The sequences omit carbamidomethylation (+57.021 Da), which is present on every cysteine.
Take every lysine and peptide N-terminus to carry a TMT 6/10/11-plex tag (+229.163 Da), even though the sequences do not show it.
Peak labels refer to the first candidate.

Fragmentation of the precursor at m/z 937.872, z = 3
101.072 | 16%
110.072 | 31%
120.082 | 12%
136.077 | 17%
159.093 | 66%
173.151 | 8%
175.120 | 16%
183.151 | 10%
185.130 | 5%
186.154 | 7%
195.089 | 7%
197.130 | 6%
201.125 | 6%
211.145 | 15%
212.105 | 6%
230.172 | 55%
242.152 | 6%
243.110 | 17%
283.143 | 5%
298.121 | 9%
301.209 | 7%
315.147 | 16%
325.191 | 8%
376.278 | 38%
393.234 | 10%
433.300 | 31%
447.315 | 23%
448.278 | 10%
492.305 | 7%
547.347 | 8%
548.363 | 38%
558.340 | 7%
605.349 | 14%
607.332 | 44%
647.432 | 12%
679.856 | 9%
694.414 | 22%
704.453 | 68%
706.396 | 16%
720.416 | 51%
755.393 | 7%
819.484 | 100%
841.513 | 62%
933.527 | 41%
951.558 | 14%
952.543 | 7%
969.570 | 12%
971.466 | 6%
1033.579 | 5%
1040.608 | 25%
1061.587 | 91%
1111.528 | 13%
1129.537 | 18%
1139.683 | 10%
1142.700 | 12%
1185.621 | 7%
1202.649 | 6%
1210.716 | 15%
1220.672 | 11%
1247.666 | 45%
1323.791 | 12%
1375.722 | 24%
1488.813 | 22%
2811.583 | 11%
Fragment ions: 101.072 (imm. Q), 110.072 (imm. H), 136.077 (imm. Y), 159.093 (imm. W), 185.130 (int(LA)), 195.089 (int(HG)), 201.125 (int(VT)), 230.172 (cleaved tag), 242.152 (int(QI)), 243.110 (int(NQ)), 315.147 (int(QW)), 376.278 (y1), 393.234 (b1), 447.315 (y2), 492.305 (b2), 548.363 (y3), 607.332 (b3), 647.432 (y4), 704.453 (y5), 720.416 (b4), 819.484 (b5), 841.513 (y6), 933.527 (b6), 951.558 (y7-H2O), 952.543 (y7-NH3), 969.570 (y7), 1040.608 (y8), 1061.587 (b7), 1139.683 (y9), 1210.716 (y10), 1247.666 (b8), 1323.791 (y11), 1375.722 (b9), 1488.813 (b10)
Matches:
  YVDLVNQWQILAVAQHGVTAK (prob. 99%)
Elemental formula: C124[13C]8H209N31[15N]2O34; Theoretical neutral mass: 2810.5849 Da; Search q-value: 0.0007; Protein's organism: Cupriavidus necator; Neutral mass: 2810.594 Da

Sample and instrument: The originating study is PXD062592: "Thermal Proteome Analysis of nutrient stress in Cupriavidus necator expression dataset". The sample analysed here came from Cupriavidus necator H16. Conditions of this sample: strain: H16; material: cells. Enzymatic digestion was performed using trypsin. Measured on Q Exactive. The software merged each recognised isotope cluster into one peak at charge 1.